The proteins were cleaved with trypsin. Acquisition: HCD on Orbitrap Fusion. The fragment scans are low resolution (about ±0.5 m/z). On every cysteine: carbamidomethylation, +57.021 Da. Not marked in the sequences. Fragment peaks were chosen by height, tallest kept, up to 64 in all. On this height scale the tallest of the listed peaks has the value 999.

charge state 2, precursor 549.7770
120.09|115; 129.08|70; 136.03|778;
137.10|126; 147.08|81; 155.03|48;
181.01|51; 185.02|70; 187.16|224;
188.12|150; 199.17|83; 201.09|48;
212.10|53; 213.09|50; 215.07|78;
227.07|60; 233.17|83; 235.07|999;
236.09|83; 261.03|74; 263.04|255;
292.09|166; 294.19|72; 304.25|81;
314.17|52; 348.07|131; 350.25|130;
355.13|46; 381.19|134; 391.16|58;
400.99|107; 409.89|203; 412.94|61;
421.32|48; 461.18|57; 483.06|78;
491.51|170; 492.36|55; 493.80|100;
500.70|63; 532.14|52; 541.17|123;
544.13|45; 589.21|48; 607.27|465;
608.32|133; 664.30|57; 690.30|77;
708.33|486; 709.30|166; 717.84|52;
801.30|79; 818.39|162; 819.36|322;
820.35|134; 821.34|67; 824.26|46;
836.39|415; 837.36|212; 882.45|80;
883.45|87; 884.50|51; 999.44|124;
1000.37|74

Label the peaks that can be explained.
{"y1 +K": 147.08, "y2 +F": 294.19, "y3 +S": 381.19, "y5 +PE": 607.27, "y5^2+": 304.25, "y6 +T": 708.33, "y7 +Q": 836.39, "y8 +Y": 999.44, "b2 +VY": 263.04, "b3 +Q": 391.16, "y1-18": 129.08, "y7-18": 818.39, "y7-17": 819.36, "a2": 235.07, "imm(F)": 120.09, "imm(Y)": 136.03, "y5 13C": 608.32, "y6 13C": 709.30, "y7-17 13C": 820.35, "y7 13C": 837.36, "y8 13C": 1000.37}

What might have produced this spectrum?
VYQTPESFK (99%)

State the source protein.
Nucleolar protein 9 (NOP9, P47077), residues 251 to 259.

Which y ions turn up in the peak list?
y1, y2, y3, y5, y6, y7 and y8.

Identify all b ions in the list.
b2 and b3.

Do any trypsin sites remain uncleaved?
No, none.